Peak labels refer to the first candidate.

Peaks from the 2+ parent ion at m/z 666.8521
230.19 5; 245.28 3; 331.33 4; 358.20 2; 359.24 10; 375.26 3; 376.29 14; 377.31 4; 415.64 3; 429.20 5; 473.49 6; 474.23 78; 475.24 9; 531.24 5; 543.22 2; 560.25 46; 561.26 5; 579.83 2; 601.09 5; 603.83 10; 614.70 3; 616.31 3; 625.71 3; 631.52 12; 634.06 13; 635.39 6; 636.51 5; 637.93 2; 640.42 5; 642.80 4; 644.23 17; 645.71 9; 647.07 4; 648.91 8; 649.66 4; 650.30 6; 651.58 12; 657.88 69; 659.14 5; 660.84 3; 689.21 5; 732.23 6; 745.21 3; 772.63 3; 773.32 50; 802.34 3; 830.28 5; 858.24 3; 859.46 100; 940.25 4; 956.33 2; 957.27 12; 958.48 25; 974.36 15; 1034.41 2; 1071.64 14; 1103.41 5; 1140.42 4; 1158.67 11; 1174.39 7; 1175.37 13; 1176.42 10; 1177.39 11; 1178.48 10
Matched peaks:
y3 +ISR 375.26
y5 +GQ 560.25
y6 +E 689.21
y8 +GL 859.46
y9 +D 974.36
b1 +[TMT6plex]-E 359.24
b2 +D 474.23
b3 +G 531.24
b4 +L 644.23
b5 +E 773.32
b6 +G 830.28
b7 +Q 958.48
b8 +I 1071.64
b9 +S 1158.67
y3-NH3 358.20
y5-NH3 543.22
b9-H2O 1140.42
a1 331.33
a4 616.31
p-H2O^2 657.88
b2 iso1 475.24
y5 iso1 561.26
Peptide matches:
  [TMT6plex]-EDGLEGQISR | near certain, 99%
Modifications: a TMT 6/10/11-plex tag on the N-terminus
Formula: C52[13C]4H94N15[15N]O21
Mass error: +0.9 ppm
Explained intensity: 65%
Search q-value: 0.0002
Protein's organism: Mus musculus
Measured neutral mass: 1331.690 Da
Order not fixed by the main ion series: none

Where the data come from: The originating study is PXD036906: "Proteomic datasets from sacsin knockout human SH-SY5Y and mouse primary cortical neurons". Derived from Mus musculus. Digestion of the proteins employed trypsin. Acquired with CID fragmentation. MS2 resolution: low (0.5 m/z tolerance).